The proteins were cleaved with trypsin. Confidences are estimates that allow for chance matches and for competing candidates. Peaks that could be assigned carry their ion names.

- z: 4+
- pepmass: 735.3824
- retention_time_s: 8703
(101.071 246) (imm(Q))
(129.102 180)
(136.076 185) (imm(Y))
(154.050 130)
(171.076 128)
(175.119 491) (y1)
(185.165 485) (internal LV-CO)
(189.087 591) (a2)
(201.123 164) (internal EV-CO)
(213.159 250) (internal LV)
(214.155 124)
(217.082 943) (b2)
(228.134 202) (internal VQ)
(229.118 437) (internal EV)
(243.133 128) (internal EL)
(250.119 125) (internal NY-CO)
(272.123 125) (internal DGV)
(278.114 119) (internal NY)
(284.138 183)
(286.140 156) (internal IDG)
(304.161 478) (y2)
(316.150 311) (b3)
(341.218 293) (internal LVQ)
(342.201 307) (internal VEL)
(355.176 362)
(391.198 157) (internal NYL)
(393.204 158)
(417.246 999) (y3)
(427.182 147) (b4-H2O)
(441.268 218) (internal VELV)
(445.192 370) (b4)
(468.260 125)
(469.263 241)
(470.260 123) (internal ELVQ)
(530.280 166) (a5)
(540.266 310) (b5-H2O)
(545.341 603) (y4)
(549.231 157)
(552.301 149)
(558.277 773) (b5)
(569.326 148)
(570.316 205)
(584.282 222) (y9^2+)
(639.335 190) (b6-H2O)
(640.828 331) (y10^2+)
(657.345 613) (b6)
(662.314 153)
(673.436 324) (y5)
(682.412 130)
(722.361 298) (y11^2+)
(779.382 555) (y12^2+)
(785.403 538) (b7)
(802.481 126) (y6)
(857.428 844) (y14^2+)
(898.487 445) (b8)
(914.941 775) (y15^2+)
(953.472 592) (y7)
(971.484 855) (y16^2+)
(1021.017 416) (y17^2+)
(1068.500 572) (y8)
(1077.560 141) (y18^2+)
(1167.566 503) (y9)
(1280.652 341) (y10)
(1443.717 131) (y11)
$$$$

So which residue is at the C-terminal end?
Arginine, R.

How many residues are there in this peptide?
The peptide has 25 residues.

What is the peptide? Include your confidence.
SEVELVQIVIDGVNYLVDC[Trioxidation]EKKLER - strong, 90%